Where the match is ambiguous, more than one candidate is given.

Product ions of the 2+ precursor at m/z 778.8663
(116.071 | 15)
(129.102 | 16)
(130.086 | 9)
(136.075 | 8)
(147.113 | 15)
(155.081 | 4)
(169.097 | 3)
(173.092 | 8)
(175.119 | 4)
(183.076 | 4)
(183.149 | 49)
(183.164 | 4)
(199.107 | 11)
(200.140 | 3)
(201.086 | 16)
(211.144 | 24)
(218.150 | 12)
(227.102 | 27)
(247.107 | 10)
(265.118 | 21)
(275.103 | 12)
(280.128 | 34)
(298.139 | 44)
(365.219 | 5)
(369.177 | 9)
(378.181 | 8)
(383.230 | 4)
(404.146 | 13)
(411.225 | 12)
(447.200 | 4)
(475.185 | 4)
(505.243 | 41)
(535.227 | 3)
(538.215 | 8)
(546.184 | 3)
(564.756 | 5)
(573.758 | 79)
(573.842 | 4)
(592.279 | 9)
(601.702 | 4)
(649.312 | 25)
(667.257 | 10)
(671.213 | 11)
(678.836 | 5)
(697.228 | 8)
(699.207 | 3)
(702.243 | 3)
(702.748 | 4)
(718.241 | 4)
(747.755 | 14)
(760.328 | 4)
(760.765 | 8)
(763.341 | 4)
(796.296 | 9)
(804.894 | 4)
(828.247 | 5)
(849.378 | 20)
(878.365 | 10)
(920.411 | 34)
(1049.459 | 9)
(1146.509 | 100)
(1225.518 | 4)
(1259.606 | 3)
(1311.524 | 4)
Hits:
#1 EAPLPEAAEGSPC(cam)TK [0.99]
Mods: carbamidomethylation on C13
Elemental formula: C65H105N17O25S
Source protein: Transmembrane protein (TGGT1_312150, S7UST7)
Location: 271-285
Taxon: Toxoplasma gondii
Order not shown by the fragments: E1-A2, A8-G10, P12-T14
Peaks accounted for:
(116.071 | 15) [none]
(129.102 | 16) [y1-H2O]
(130.086 | 9) [y1-NH3]
(136.075 | 8) [none]
(147.113 | 15) [y1]
(155.081 | 4) [none]
(169.097 | 3) [int. AP]
(173.092 | 8) [a2]
(175.119 | 4) [none]
(183.076 | 4) [b2-H2O]
(183.149 | 49) [int. PL-CO]
(183.164 | 4) [none]
(199.107 | 11) [int. PE-CO]
(200.140 | 3) [none]
(201.086 | 16) [b2]
(211.144 | 24) [int. PL]
(218.150 | 12) [none]
(227.102 | 27) [int. PE]
(247.107 | 10) [none]
(265.118 | 21) [none]
(275.103 | 12) [none]
(280.128 | 34) [b3-H2O]
(298.139 | 44) [b3]
(365.219 | 5) [none]
(369.177 | 9) [int. PEAA]
(378.181 | 8) [none]
(383.230 | 4) [a4]
(404.146 | 13) [none]
(411.225 | 12) [b4]
(447.200 | 4) [none]
(475.185 | 4) [none]
(505.243 | 41) [y4]
(535.227 | 3) [none]
(538.215 | 8) [none]
(546.184 | 3) [none]
(564.756 | 5) [y11-H2O(2+)]
(573.758 | 79) [y11(2+)]
(573.842 | 4) [none]
(592.279 | 9) [y5]
(601.702 | 4) [none]
(649.312 | 25) [none]
(667.257 | 10) [none]
(671.213 | 11) [none]
(678.836 | 5) [none]
(697.228 | 8) [none]
(699.207 | 3) [none]
(702.243 | 3) [none]
(702.748 | 4) [none]
(718.241 | 4) [none]
(747.755 | 14) [none]
(760.328 | 4) [y7-H2O]
(760.765 | 8) [none]
(763.341 | 4) [none]
(796.296 | 9) [none]
(804.894 | 4) [none]
(828.247 | 5) [none]
(849.378 | 20) [y8]
(878.365 | 10) [none]
(920.411 | 34) [y9]
(1049.459 | 9) [y10]
(1146.509 | 100) [y11]
(1225.518 | 4) [none]
(1259.606 | 3) [y12]
(1311.524 | 4) [none]

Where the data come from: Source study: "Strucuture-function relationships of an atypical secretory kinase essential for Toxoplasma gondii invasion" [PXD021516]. The sample comes from Toxoplasma gondii GT1. Digestion: trypsin. Acquisition was done on Q Exactive Plus.